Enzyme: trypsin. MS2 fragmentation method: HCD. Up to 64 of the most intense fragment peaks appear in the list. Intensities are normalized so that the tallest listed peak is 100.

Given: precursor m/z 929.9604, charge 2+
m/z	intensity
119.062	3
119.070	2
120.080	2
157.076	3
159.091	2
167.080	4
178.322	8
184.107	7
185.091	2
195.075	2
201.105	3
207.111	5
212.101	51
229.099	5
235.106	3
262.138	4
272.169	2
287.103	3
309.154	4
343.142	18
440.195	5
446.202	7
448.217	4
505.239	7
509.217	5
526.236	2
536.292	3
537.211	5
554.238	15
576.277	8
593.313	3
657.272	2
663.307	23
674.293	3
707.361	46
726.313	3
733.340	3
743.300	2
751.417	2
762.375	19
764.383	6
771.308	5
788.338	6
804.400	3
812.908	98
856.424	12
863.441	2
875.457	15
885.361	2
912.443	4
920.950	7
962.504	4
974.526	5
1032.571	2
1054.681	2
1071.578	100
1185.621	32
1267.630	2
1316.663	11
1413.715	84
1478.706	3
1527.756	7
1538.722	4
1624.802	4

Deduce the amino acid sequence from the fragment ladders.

A neutral mass of 1857.906 Da follows from the precursor at m/z 929.9604 with charge 2+.

y-ion ladder, read starting at the C-terminus, from H2O plus a proton (19.018):
y2 262.138: +243.120 = a mass that would fit D + K, or G + W, or R + S
y3 448.217: +186.079 = W
y4 505.239: +57.022 = G
y5 576.277: +71.038 = A
y6 663.307: +87.030 = S
y7 762.375: +99.068 = V
y8 875.457: +113.082 = L/I
y9 974.526: +99.069 = V
y10 1071.578: +97.052 = P
y11 1185.621: +114.043 = N
y12 1316.663: +131.042 = M
y13 1413.715: +97.052 = P
y14 1527.756: +114.041 = N
y15 1624.802: +97.046 = P
Subtract the last y ion from the whole peptide (MH+): 234.11 = a mass that would fit A + Y, or F + S, or H + P

b series read N-terminus first; origin at a proton (1.007):
b2 235.106: +234.099 = a mass that would fit A + Y, or F + S, or H + P
b4 446.202: +211.096 = a mass that would fit N + P
b6 674.293: +228.091 = a mass that would fit M + P, or N + N
b7 788.338: +114.045 = N

Reading, N- to C-terminus: [234.099 Da]PNPMNPVLVSAGW[243.120 Da] (unresolved stretches are given as masses). Mass does not tell L from I, so L stands for either.

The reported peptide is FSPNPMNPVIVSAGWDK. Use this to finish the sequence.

Gap 234.099 -> FS (234.100)
Gap 243.120 -> DK (243.122)
The peptide's calculated mass is 1857.908 Da.

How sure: near certain, 99%
Fragment ions: 262.14 -> y2; 448.22 -> y3; 505.24 -> y4; 576.28 -> y5; 663.31 -> y6; 762.38 -> y7; 875.46 -> y8; 974.53 -> y9; 1071.58 -> y10; 536.29 -> y10 2+; 1185.62 -> y11; 593.31 -> y11 2+; 1316.66 -> y12; 1413.72 -> y13; 707.36 -> y13 2+; 1527.76 -> y14; 764.38 -> y14 2+; 1624.80 -> y15; 812.91 -> y15 2+; 856.42 -> y16 2+; 235.11 -> b2; 446.20 -> b4; 674.29 -> b6; 788.34 -> b7; 804.40 -> y15-NH3 2+; 657.27 -> b6-NH3; 771.31 -> b7-NH3; 207.11 -> a2; 920.95 -> precursor-H2O 2+; 167.08 -> int. SP-H2O; 184.11 -> int. PN-CO; 185.09 -> int. SP; 201.11 -> int. PM-CO; 212.10 -> int. PN; 229.10 -> int. PM; 309.15 -> int. PNP; 343.14 -> int. NPM; 440.20 -> int. PNPM; 554.24 -> int. PNPMN; 120.08 -> F immonium; 159.09 -> W immonium